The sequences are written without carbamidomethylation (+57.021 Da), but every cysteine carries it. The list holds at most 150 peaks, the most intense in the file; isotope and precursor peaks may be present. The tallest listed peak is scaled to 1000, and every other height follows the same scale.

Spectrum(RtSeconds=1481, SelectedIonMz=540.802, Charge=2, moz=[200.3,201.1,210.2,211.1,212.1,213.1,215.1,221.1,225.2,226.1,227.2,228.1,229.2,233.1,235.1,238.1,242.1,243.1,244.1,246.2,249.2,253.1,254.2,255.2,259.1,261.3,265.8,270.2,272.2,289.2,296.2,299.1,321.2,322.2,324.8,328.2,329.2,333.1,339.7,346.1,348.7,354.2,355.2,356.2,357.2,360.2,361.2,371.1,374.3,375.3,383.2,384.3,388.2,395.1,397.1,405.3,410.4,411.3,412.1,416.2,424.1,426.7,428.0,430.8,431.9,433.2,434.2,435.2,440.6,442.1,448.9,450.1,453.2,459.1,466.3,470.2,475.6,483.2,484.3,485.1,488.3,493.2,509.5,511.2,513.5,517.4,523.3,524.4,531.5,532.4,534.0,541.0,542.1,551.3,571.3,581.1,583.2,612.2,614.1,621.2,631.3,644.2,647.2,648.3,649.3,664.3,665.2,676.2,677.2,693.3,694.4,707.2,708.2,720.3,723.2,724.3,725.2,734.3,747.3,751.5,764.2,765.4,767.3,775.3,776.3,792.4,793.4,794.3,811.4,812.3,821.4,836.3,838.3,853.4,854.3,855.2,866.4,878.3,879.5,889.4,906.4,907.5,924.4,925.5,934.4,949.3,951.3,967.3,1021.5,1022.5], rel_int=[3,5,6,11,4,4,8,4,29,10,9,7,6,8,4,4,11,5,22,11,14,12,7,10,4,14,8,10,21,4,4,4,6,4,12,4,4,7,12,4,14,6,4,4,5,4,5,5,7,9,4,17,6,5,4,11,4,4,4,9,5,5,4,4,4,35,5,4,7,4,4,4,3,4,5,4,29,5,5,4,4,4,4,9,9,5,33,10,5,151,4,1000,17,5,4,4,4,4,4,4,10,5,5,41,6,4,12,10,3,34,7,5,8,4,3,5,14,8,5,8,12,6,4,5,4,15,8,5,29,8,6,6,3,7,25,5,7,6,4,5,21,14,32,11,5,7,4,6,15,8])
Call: RLYPYVNR (firm)
Modified residues: none
Formula: C50H77N15O12
Backbone bonds with an ion: 7 of 7
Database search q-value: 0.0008
Protein match: Pyrroline-5-carboxylate reductase 3 (proG, Q00777)
Order taken from the database: none
Annotated peaks:
- y5, 648.3
- b3, 433.2
- b5, 693.3
- y7, 924.4
- y6, 811.4
- b7, 906.4
- y2-NH3, 272.2
- b6, 792.4
- b7 M+1, 907.5
- b2-NH3, 253.1
- a3, 405.3
- y7 M+1, 925.5
- a2, 242.1
- b2, 270.2
- b6 M+1, 793.4
- y6 M+1, 812.3
- b5 M+1, 694.4
- y3, 388.2
- y5 M+1, 649.3
- y4, 551.3
- b3 M+1, 434.2
- b7-NH3, 889.4
- y2, 289.2

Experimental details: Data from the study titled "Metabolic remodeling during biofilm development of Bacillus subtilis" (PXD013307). organism=Bacillus subtilis subsp. subtilis NCIB 3610 = ATCC 6051 = DSM 10. Recorded for this sample: strain: NCIB 3610; material: pellicle biofilm cells; time: 28 h. The protease here was trypsin. MS/MS fragmentation: HCD. Fragment masses are of low resolution, good to about 0.5 m/z.